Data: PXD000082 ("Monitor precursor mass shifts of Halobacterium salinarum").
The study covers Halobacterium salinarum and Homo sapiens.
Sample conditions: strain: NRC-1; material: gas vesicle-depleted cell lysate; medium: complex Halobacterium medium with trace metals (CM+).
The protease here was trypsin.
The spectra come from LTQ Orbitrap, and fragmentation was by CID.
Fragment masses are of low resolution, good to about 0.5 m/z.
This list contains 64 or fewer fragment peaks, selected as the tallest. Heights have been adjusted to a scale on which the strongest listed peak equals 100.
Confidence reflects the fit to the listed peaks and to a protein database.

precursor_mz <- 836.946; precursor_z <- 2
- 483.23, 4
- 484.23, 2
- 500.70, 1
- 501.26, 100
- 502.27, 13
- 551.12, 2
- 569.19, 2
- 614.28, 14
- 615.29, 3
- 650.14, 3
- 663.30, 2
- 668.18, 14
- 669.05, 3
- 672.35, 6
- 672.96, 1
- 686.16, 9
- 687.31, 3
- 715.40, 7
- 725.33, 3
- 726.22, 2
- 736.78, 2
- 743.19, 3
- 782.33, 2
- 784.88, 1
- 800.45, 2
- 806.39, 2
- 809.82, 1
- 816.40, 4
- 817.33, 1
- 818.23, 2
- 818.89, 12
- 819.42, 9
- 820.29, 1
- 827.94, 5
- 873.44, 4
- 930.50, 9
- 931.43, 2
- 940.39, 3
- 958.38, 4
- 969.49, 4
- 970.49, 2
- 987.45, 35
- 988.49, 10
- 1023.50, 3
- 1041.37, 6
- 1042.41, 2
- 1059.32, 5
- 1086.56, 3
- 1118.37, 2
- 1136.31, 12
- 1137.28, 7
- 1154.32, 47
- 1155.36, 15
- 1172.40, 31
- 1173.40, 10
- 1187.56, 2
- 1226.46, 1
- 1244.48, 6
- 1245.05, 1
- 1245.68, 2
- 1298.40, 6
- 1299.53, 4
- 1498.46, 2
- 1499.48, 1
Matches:
1) SLEVGTVGGGTTLPTQR: 99%
Modifications: none
Matched intensity: 69%
Backbone bonds with an ion: 12 of 16
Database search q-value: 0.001
Protein: 3-hydroxy-3-methylglutaryl-coenzyme A reductase (hmgA, B0R6J9)
Order taken from the database: S1-L2, P14-R17
Peaks accounted for:
mz,ion
501.26,y4
987.45,y10
1172.40,b13
614.28,y5
668.18,b7-18
502.27,y4 M+1
988.49,y10 M+1
1173.40,b13 M+1
686.16,b7
930.50,y9
715.40,y6
1244.48,y13
1041.37,b12-18
672.35,y14^2+
827.94,prec-18^2+
1059.32,b12
873.44,y8
816.40,y7
483.23,y4-18
958.38,b11
969.49,y10-18
669.05,b7-18 M+1
743.19,b8
1086.56,y11
725.33,b8-18
615.29,y5 M+1
687.31,b7 M+1
940.39,b11-18
1042.41,b12-18 M+1
736.78,y15^2+
569.19,b6-18
782.33,b9-18
1187.56,y12
800.45,b9
931.43,y9 M+1
817.33,y7 M+1